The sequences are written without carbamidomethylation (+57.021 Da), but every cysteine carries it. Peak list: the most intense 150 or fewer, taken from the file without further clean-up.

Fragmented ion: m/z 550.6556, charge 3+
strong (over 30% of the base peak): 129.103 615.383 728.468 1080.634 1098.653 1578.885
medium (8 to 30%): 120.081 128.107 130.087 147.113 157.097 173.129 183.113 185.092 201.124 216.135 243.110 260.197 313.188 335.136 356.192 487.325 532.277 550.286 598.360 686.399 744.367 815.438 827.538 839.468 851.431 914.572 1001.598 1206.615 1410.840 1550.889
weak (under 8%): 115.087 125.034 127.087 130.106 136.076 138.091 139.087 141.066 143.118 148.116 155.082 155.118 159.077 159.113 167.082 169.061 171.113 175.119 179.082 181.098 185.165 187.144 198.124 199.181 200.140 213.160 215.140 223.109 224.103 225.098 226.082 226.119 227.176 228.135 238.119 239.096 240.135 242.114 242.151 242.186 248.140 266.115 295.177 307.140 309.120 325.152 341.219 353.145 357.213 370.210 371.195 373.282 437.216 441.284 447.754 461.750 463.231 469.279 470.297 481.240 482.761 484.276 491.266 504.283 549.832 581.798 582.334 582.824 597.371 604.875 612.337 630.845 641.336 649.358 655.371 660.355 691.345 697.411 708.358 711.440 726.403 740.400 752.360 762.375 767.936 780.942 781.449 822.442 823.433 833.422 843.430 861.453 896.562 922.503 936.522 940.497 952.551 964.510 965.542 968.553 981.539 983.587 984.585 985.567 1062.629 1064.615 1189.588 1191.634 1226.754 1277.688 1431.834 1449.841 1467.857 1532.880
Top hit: VT(-h2o)GPSKPSSVIQNIIK
Match confidence: 0.50
Could also be: VTGPS(-h2o)KPSSVIQNIIK (0.20)
Observed mass: 1648.945 Da
Fragment ions (first sequence): 147.113 y1, 260.197 y2, 373.282 y3, 187.144 y3(2+), 487.325 y4, 615.383 y5, 728.468 y6, 827.538 y7, 914.572 y8, 1001.598 y9, 1098.653 y10, 1226.754 y11, 1410.840 y13, 1467.857 y14, 1550.889 y15, 183.113 b2, 240.135 b3, 823.433 b9, 922.503 b10, 461.750 b10(2+), 1277.688 b13, 129.103 y1-H2O, 130.087 y1-NH3, 242.186 y2-H2O, 470.297 y4-NH3, 598.360 y5-NH3, 711.440 y6-NH3, 896.562 y8-H2O, 983.587 y9-H2O, 604.875 y11-H2O(2+), 697.411 y13-NH3(2+), 1449.841 y14-H2O, 1532.880 y15-H2O, 155.118 a2, 127.087 int GP-CO, 141.066 int T(-h2o)G, 155.082 int GP, 157.097 int PS-CO, 167.082 int PS-H2O, 185.092 int PS, 185.165 int VI-CO, 198.124 int SK-H2O, 199.181 int II-CO, 200.140 int NI-CO, 213.160 int VI, 216.135 int SK, 224.103 int GPS-H2O, 227.176 int II, 228.135 int NI, 238.119 int T(-h2o)GP, 242.114 int GPS, 242.151 int IQ, 243.110 int QN, 295.177 int PSK-H2O, 313.188 int PSK, 325.152 int T(-h2o)GPS, 341.219 int VIQ, 356.192 int IQN, 370.210 int GPSK, 371.195 int PSSV, 469.279 int IQNI, 484.276 int PSSVI, 612.337 int PSSVIQ, 130.106 y1-H2O+i, 148.116 y1+i, 984.585 y9-H2O+i

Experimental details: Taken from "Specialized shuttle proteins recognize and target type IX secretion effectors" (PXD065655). Sample source (organism): Flavobacterium johnsoniae. Sample details: strain: CJ1827 (streptomycin-resistant derivative of ATCC 17061); material: cell lysate; medium: Casitone Yeast Extract (CYE); extract: anti-GFP co-immunoprecipitation after DSSO cross-linking. Digested with trypsin. The instrument in this experiment was Q Exactive Plus. These are deconvoluted peaks, so an ion of higher charge, the precursor included, can appear at its 1+ m/z.